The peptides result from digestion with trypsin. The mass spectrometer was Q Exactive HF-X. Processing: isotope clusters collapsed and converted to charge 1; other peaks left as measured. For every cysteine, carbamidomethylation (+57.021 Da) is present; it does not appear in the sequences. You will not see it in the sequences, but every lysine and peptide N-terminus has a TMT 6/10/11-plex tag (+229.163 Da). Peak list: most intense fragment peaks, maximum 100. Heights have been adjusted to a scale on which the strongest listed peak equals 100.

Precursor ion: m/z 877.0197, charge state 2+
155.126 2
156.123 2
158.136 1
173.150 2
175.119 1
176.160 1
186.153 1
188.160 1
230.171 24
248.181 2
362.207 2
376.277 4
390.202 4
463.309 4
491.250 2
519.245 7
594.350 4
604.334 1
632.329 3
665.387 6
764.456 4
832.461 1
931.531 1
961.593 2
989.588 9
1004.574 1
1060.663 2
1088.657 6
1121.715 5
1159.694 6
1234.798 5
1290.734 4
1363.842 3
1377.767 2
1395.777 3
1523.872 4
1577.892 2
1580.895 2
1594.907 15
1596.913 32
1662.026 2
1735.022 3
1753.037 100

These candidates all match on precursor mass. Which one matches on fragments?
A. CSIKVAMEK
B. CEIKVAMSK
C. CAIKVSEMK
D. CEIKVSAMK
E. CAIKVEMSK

Answer: B, CEIKVAMSK.

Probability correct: 0.99
Peak annotations:
* 230.171 = whole tag
* 362.207 = a1+
* 376.277 = y1+
* 390.202 = b1+
* 463.309 = y2+
* 491.250 = a2+
* 519.245 = b2+
* 594.350 = y3+
* 604.334 = a3+
* 632.329 = b3+
* 665.387 = y4+
* 764.456 = y5+
* 961.593 = a4+
* 989.588 = b4+
* 1060.663 = a5+
* 1088.657 = b5+
* 1121.715 = y6+
* 1159.694 = b6+
* 1234.798 = y7+
* 1290.734 = b7+
* 1363.842 = y8+
* 1377.767 = b8+
* 1753.037 = prec+